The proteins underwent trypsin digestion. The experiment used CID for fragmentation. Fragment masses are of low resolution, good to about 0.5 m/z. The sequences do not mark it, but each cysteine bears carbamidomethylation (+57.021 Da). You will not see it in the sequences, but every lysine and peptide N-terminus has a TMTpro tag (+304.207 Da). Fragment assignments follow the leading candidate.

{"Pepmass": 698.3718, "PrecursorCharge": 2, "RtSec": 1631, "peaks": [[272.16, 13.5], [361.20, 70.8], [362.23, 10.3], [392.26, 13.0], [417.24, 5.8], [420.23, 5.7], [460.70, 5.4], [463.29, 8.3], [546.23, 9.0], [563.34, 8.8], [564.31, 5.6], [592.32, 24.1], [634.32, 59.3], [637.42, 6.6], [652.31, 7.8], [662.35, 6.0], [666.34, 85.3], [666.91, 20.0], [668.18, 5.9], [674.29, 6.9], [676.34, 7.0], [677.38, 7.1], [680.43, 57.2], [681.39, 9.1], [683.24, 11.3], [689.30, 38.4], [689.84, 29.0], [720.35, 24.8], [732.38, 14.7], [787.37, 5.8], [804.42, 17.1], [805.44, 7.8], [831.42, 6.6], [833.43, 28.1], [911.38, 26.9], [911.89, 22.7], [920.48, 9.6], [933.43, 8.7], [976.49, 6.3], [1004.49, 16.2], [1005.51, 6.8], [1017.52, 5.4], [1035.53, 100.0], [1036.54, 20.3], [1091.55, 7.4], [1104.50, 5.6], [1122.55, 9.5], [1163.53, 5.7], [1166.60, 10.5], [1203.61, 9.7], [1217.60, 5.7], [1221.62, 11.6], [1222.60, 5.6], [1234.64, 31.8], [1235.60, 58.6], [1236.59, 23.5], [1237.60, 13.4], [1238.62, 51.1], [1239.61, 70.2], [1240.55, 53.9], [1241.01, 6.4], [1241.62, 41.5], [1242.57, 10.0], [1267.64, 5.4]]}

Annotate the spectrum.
{"b7": 1035.53, "y3": 361.20, "p-H2O²⁺": 689.30, "b5": 833.43, "b4": 720.35, "b3": 592.32, "b7 13C": 1036.54, "y7": 804.42, "y9": 1004.49, "b1": 392.26, "b9": 1221.62, "y3 13C": 362.23, "b9-H2O": 1203.61, "b6": 920.48, "b8": 1122.55, "y5-NH3": 546.23, "y5": 563.34, "y8": 933.43, "b2": 463.29, "y6": 676.34, "y9 13C": 1005.51, "y7-NH3": 787.37, "b9 13C": 1222.60, "b8-H2O": 1104.50, "b7-H2O": 1017.52}

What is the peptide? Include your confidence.
SAEQISDSVR
How sure: 99%
Next best: none found

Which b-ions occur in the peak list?
b1, b2, b3, b4, b5, b6, b7, b8 and b9.

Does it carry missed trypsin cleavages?
The peptide contains none.

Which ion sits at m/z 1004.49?
Ion: y9. m/z: 1004.49. Corresponds to the last 9 residues (AEQISDSVR), charge 1+.

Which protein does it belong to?
Protein SCO2 homolog, mitochondrial (SCO2, O43819), residues 246 to 255.